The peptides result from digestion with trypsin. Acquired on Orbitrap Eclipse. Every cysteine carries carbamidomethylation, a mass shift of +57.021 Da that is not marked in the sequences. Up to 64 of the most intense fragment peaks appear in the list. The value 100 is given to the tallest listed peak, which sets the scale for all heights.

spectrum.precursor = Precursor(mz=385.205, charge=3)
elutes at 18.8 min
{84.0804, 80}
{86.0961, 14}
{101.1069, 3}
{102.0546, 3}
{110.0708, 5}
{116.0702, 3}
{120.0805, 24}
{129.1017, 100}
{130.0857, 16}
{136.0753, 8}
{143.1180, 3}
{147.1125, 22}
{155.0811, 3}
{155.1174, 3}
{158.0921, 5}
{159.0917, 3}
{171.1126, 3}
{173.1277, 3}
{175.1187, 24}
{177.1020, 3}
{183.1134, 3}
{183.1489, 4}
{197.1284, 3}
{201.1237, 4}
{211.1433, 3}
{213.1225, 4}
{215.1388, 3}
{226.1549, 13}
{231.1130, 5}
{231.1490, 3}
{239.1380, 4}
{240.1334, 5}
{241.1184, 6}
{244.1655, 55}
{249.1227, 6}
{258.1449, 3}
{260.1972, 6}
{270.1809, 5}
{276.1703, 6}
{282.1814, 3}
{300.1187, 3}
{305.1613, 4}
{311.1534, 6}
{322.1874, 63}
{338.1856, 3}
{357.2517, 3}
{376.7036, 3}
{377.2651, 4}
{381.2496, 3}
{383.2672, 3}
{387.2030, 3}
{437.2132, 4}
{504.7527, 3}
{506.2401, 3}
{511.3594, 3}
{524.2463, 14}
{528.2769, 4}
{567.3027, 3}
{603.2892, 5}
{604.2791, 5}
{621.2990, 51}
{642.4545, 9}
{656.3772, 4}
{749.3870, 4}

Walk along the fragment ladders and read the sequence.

For the precursor at m/z 385.205 in charge state 3+, the neutral mass is 1152.593 Da.

y ladder, starting at 19.018 for water plus a proton, read from the C-terminus:
y1 175.1187: +156.1009 = R
y2 322.1874: +147.0687 = F
y3 437.2132: +115.0258 = D
y4 524.2463: +87.0331 = S
y5 621.2990: +97.0527 = P
y6 749.3870: +128.0880 = K
Between the last y ion and the whole peptide (MH+): 404.21 = a gap, left open

Combined: {404.21}KPSDFR. These steps give only the mass of each gap.

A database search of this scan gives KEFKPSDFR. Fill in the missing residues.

The gap of 404.21 is KEF, calculated 404.206.
The whole peptide comes to 1152.593 Da, against 1152.593 measured.

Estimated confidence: 99%
Ion assignments: Imm-K-NH3 84.0804, y2+ 322.1874, y5+ 621.2990, y1+ 175.1187, Imm-F 120.0805, y4+ 524.2463, y5++ 311.1534, b2-NH3+ 241.1184, b2-H2O+ 240.1334, y5-H2O+ 603.2892, y1-NH3+ 158.0921, y3+ 437.2132, y2-NH3+ 305.1613, y6+ 749.3870, PSD internal 300.1187, Imm-E 102.0546, y4-H2O+ 506.2401, b3-H2O+ 387.2030, b2+ 258.1449, a1+ 101.1069